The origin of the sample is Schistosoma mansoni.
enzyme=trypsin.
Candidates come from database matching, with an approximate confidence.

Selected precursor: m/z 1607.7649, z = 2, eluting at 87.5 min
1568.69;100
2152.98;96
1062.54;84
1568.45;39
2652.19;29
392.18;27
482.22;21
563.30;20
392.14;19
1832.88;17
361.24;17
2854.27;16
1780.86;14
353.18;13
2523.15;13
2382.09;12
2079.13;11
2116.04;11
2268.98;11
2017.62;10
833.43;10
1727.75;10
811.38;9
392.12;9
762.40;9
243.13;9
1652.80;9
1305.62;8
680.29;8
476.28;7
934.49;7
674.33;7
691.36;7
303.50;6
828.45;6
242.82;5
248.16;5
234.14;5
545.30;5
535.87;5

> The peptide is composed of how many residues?
29 amino acid residues.

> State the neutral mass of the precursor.
3213.515 Da, calculated as (m/z − 1.00728) × 2.

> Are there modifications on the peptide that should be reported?
Yes, the peptide has cyclisation to pyroglutamate on the N-terminus.

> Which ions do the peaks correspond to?
y2 +TK	248.16
y3 +L	361.24
y4 +D	476.28
y5 +S	563.30
y6 +Q	691.36
y7 +A	762.40
y8 +A	833.43
y9 +T	934.49
y11 +GA	1062.54
y13 +QD	1305.62
y17	1832.88
b3 +[Gln->pyro-Glu]-QQL	353.18
b4 +E	482.22
b7 +SEL	811.38
b15	1780.86
b18 +EQD	2152.98
b21 +GAT	2382.09
b26	2854.27
y5-H2O	545.30
y6-NH3	674.33
b6-H2O	680.29
internal LE	243.13

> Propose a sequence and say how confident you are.
[Gln->pyro-Glu]-QQLESELEEVVDRLEEQDGATAAQSDLTK (confidence 0.99)

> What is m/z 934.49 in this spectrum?
The peak at m/z 934.49 comes from y9, that is, the last 9 residues (TAAQSDLTK), charge 1+.